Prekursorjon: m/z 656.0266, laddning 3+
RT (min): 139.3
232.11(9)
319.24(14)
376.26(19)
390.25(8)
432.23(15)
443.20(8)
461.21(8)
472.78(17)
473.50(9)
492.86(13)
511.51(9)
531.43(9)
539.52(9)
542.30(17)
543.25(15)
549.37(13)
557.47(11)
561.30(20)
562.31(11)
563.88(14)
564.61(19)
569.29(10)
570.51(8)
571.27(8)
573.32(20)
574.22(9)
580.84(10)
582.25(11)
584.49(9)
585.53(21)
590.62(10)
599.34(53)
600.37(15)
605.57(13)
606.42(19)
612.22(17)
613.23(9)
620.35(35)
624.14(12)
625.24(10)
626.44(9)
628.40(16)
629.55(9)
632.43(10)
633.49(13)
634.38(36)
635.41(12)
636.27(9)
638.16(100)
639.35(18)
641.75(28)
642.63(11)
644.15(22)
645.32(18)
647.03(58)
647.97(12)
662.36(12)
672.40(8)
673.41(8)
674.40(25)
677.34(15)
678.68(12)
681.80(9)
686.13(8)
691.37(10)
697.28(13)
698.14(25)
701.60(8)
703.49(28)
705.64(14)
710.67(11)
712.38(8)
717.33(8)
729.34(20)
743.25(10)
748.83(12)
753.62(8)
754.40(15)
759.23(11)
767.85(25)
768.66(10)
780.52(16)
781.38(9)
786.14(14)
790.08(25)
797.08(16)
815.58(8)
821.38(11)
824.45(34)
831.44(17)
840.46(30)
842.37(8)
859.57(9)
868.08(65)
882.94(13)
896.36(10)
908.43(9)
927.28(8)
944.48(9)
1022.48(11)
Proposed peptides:
1. [+229.1629]-LGASSWLNSFLELSGR: 90%
Modifications: a TMT 6/10/11-plex tag on the N-terminus
Molecular formula: C86[13C]4H141N22[15N]O26
Calculated monoisotopic mass: 1965.0523 Da
Explained intensity: 28%
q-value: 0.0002
Protein match: Hormone-sensitive lipase (Lipe, P54310)
Annotation: y2+ (232.11), y3+ (319.24), y4+ (432.23), y5+ (561.30), y6+ (674.40), y7+ (821.38), y8+ (908.43), y9+ (1022.48), b6+ (831.44), b7+ (944.48), b9++ (573.32), b10++ (647.03), b11++ (703.49), b13++ (824.45), b14++ (868.08), b10-H2O++ (638.16)

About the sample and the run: Sampled organism(s): Mus musculus. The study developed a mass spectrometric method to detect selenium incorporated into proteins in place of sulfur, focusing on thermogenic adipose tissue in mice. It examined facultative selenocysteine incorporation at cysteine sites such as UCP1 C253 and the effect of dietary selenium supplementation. Peptides were produced with trypsin as the protease. Instrument used: LTQ Orbitrap Velos. Fragmentation used: CID. Low-resolution MS/MS; allow 0.5 m/z on fragment masses.